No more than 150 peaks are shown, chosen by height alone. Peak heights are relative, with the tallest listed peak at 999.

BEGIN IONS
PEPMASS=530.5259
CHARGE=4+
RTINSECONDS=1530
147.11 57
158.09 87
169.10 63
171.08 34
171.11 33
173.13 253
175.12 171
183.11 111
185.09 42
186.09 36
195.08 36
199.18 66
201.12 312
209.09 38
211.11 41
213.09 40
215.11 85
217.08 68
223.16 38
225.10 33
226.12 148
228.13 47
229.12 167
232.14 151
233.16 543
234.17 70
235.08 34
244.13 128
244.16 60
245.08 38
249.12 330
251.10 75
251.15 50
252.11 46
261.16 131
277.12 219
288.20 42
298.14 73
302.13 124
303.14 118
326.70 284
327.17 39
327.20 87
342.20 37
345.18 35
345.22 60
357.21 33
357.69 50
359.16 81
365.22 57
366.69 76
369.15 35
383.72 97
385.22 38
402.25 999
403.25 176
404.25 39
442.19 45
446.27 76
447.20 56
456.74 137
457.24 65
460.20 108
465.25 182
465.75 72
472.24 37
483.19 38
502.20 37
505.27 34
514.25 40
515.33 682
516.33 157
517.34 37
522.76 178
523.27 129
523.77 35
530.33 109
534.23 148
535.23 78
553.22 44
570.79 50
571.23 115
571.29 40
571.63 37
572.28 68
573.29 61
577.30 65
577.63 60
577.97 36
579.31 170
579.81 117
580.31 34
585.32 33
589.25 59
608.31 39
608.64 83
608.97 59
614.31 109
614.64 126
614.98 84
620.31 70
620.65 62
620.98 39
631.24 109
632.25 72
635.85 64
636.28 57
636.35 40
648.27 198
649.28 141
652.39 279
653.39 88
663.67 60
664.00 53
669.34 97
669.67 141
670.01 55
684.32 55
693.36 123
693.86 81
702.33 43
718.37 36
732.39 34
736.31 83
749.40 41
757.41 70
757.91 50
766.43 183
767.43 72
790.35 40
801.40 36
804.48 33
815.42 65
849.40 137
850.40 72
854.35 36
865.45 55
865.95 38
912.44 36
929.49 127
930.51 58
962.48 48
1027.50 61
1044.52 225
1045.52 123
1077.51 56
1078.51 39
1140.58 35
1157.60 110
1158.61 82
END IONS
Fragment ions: {"175.12": "y1 +R", "232.14": "y2 +G", "345.22": "y3 +I", "402.25": "y4 +G", "515.33": "y5 +L", "652.39": "y6 +H", "326.70": "y6++", "766.43": "y7 +N", "383.72": "y7++", "929.49": "y8 +Y", "465.25": "y8++", "1044.52": "y9 +D", "522.76": "y9++", "1157.60": "y10 +I", "579.31": "y10++", "635.85": "y11++ +I", "693.36": "y12++ +D", "757.41": "y13++ +K", "505.27": "y13+++", "865.45": "y15++ +TD", "577.30": "y15+++", "620.31": "y16+++ +E", "669.34": "y17+++ +F", "261.16": "b2 +IF", "849.40": "b7", "962.48": "b8 +I", "158.09": "y1-NH3", "215.11": "y2-NH3", "385.22": "y4-NH3", "749.40": "y7-NH3", "456.74": "y8-NH3++", "1027.50": "y9-NH3", "514.25": "y9-NH3++", "1140.58": "y10-NH3", "570.79": "y10-NH3++", "233.16": "a2", "171.11": "internal-LG", "201.12": "internal-DI-CO", "217.08": "internal-TD", "223.16": "internal-HL-CO", "228.13": "internal-GIG", "229.12": "internal-DI", "244.13": "internal-DK", "249.12": "internal-FE-CO", "251.15": "internal-HL", "252.11": "internal-NH", "277.12": "internal-FE", "327.17": "internal-TDK-H2O", "342.20": "internal-DII", "345.18": "internal-TDK", "357.21": "internal-KDI", "359.16": "internal-DKD", "460.20": "internal-TDKD", "472.24": "internal-DKDI", "234.17": "a2 isotope", "327.20": "y6++ isotope", "403.25": "y4 isotope", "404.25": "y4 2nd isotope", "457.24": "y8-NH3++ isotope", "465.75": "y8++ isotope", "516.33": "y5 isotope", "517.34": "y5 2nd isotope", "523.27": "y9++ isotope", "523.77": "y9++ 2nd isotope", "571.29": "y10-NH3++ isotope", "577.63": "y15+++ isotope", "577.97": "y15+++ 2nd isotope", "579.81": "y10++ isotope", "580.31": "y10++ 2nd isotope", "620.65": "y16+++ isotope", "620.98": "y16+++ 2nd isotope", "636.35": "y11++ isotope", "653.39": "y6 isotope", "669.67": "y17+++ isotope", "670.01": "y17+++ 2nd isotope", "693.86": "y12++ isotope", "757.91": "y13++ isotope", "767.43": "y7 isotope", "850.40": "b7 isotope", "865.95": "y15++ isotope", "1045.52": "y9 isotope", "1158.61": "y10 isotope"}
Likeliest peptide: IFETDKDIIDYNHLGIGR
Probability correct: 99%
Chemical formula: C95H147N25O30
Mass error: -0.0 ppm
Intensity explained: 68%
Bond coverage: 16 of 17
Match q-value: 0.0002
Order not shown by the fragments: T4-D5

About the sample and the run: The sample: organism: SEM1b microbial consortium (Ruminiclostridium thermocellum, Coprothermobacter proteolyticus, Methanothermobacter thermautotrophicus and others); material: cells from culture; medium: spruce cellulose medium; time: 18 h. Proteins were cut into peptides with trypsin. Fragmentation was carried out by HCD, with Q Exactive as the instrument.